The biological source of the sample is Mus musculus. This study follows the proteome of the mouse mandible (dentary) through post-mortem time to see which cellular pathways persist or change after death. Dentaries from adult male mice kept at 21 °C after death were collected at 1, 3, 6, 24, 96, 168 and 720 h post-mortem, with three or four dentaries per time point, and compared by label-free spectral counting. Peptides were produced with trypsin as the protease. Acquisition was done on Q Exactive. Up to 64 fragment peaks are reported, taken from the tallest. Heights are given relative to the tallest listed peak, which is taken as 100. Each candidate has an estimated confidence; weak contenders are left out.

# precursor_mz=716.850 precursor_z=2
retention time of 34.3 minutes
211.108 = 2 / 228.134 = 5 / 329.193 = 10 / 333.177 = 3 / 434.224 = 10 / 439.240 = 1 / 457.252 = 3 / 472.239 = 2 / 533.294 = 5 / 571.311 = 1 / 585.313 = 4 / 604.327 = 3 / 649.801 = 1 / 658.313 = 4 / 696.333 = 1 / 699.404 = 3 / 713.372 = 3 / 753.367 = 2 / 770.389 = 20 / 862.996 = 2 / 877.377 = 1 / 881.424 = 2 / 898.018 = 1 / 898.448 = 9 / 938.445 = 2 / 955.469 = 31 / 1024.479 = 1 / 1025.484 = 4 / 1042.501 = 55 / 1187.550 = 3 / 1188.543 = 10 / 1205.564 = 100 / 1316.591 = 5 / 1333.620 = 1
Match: VQYSGQGQQQPGR 99%
Mods: none
Molecular formula: C59H93N21O21
Theoretical neutral mass: 1431.6855 Da
Explained intensity: 89%
Bond coverage: 10 of 12
Protein: Collagen alpha-1(VI) chain (Col6a1, Q04857)
Organism: Mus musculus
Matched peaks: 329.193 y3 | 457.252 y4 | 585.313 y5 | 713.372 y6 | 770.389 y7 | 898.448 y8 | 955.469 y9 | 1042.501 y10 | 1205.564 y11 | 1333.620 y12 | 228.134 b2 | 439.240 y4-H2O | 753.367 y7-NH3 | 881.424 y8-NH3 | 938.445 y9-NH3 | 1025.484 y10-NH3 | 1187.550 y11-H2O | 1188.543 y11-NH3 | 1316.591 y12-NH3 | 658.313 y12-H2O²⁺ | 211.108 b2-NH3